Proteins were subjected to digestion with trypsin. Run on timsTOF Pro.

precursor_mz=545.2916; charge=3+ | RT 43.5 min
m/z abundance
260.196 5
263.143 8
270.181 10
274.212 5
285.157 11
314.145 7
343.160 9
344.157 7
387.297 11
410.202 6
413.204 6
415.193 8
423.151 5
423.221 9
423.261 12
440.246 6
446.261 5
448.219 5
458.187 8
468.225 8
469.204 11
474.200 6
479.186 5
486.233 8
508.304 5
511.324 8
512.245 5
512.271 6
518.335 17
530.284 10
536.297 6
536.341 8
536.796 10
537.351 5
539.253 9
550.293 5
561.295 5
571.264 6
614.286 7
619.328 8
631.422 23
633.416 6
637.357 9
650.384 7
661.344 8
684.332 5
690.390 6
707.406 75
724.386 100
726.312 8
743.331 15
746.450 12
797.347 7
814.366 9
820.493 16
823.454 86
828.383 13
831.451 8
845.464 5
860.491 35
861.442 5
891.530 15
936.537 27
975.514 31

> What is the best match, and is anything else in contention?
ATGANAAGEALGNLYIK
Assignment confidence: near certain

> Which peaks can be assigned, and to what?
  260.196 y2+
  285.157 int. LGN
  314.145 int. GANA
  344.157 int. TGAN
  415.193 b5+
  423.261 y3+
  446.261 y8++
  448.219 int. GNLY
  468.225 b6-H2O+
  469.204 b6-NH3+
  486.233 b6+
  518.335 y4-H2O+
  536.341 y4+
  539.253 b7-H2O+
  614.286 b8+
  650.384 y5+
  707.406 y6+
  726.312 b9-NH3+
  743.331 b9+
  797.347 b10-NH3+
  814.366 b10+
  820.493 y7+
  891.530 y8+

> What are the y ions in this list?
y2, y3, y4, y5, y6, y7 and y8.